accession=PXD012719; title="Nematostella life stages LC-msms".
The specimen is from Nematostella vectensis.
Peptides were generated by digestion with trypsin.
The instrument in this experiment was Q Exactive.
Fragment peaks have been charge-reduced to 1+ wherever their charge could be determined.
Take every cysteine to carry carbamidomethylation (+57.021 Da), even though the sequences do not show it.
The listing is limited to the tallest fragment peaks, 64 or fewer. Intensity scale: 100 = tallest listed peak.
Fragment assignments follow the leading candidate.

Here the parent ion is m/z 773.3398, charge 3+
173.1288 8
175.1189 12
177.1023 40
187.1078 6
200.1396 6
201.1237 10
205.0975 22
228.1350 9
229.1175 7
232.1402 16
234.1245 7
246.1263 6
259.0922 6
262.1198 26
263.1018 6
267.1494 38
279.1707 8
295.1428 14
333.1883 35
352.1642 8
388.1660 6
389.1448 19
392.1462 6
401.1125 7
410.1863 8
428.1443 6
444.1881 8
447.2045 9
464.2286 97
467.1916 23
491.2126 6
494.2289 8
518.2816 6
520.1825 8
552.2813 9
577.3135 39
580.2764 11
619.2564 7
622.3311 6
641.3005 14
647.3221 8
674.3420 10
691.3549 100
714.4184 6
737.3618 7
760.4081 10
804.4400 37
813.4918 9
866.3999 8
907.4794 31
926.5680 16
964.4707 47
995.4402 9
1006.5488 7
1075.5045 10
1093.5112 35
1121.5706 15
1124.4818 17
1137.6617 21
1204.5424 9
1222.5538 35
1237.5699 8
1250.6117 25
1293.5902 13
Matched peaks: 175.1189 y1 +R, 232.1402 y2 +G, 333.1883 y3 +T, 464.2286 y4 +M, 577.3135 y5 +I, 691.3549 y6 +N, 804.4400 y7 +L, 964.4707 y8 +C, 1093.5112 y9 +E, 1222.5538 y10 +E, 1293.5902 y11 +A, 205.0975 b2 +GF, 352.1642 b3 +F, 467.1916 b4 +D, 580.2764 b5 +I, 447.2045 y4-NH3, 1075.5045 y9-H2O, 1204.5424 y10-H2O, 177.1023 a2, 552.2813 a5, 200.1396 int. LN-CO, 201.1237 int. DI-CO, 228.1350 int. LN, 229.1175 int. DI, 259.0922 int. EE, 263.1018 int. FD, 267.1494 int. FF-CO, 295.1428 int. FF, 388.1660 int. CLN, 491.2126 int. FDID
Suggested sequence: GFFDIDDNTAEECLNIMTGR
Posterior probability: 0.99
Calculated mass: 2316.9991 Da; Mass error: -0.7 ppm; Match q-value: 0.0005; Organism: Nematostella vectensis